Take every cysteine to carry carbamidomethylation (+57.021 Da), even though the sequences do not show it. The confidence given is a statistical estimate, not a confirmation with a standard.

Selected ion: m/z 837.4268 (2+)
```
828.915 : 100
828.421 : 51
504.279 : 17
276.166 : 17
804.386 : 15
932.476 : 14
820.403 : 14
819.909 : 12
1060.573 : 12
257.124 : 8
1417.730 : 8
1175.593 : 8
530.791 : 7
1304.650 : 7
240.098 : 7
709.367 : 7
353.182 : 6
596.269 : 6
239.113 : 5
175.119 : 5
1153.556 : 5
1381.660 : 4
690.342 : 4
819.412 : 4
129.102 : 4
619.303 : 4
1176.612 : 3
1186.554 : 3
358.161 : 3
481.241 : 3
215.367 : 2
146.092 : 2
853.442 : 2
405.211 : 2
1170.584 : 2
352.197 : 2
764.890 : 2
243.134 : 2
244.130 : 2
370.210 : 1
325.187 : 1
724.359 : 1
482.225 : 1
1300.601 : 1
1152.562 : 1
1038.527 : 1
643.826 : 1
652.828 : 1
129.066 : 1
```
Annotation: y1 +R = 175.119, y2 +T = 276.166, y3 +E = 405.211, y4 +V = 504.279, y5 +D = 619.303, y6 +A = 690.342, y7 +N = 804.386, y8 +K = 932.476, y9 +K = 1060.573, y9(2+) = 530.791, y10 +D = 1175.593, y11 +E = 1304.650, y11(2+) = 652.828, y12 +L = 1417.730, y12(2+) = 709.367, b2 +QQ = 257.124, b3 +L = 370.210, b10 = 1170.584, y11-18(2+) = 643.826, y13-17(2+) = 764.890, b2-18 = 239.113, b2-17 = 240.098, b3-18 = 352.197, b3-17 = 353.182, b4-18 = 481.241, b4-17 = 482.225, b5-18 = 596.269, b6-18 = 724.359, b7-17 = 853.442, b9-17 = 1038.527, b10-18 = 1152.562, b10-17 = 1153.556, b12-17 = 1381.660, prec-18(2+) = 828.421, prec-17(2+) = 828.915, int LE = 243.134, int DK = 244.130, int LED = 358.161
Top candidate: QQLEDKKNADVETR
Match confidence: very high
Mods: none
Theoretical neutral mass: 1672.8380 Da
Order taken from the database: none

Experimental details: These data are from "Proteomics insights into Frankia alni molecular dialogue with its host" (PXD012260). Sample origin: Frankia alni ACN14a. Sample details: strain: ACN14a. Enzyme: trypsin. Instrument = Q Exactive.